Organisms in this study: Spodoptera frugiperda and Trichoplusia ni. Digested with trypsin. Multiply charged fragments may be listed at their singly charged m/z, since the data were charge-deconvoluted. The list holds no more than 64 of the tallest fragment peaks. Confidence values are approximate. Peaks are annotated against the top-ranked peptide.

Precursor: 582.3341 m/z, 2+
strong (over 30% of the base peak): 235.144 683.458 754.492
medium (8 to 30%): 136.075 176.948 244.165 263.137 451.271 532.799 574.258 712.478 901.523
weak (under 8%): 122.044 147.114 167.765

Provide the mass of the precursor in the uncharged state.
The value is 1162.654 Da, the product of (m/z − 1.00728) and 2.

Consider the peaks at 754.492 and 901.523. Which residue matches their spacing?
That is a gap of 147.031, so it matches methionine (M) with oxidation (residue mass 147.035).

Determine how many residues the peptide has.
The peptide is 10 residues long.

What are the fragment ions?
136.075: Imm-Y
147.114: y1
235.144: a2
263.137: b2
451.271: y8(2+)
532.799: y9(2+)
683.458: y6
754.492: y7
901.523: y8

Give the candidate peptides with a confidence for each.
VYM(ox)APVALRK - very strong, 99%

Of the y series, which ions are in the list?
y1, y6, y7, y8 and y9.

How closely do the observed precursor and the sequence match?
We calculate m/z 582.3339, so the error is +0.3 ppm.

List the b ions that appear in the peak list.
b2.

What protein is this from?
Mitochondrial import inner membrane translocase subunit TIM44 (LOC113495777, A0A7E5VQA4, Trichoplusia ni), residues 190 to 199.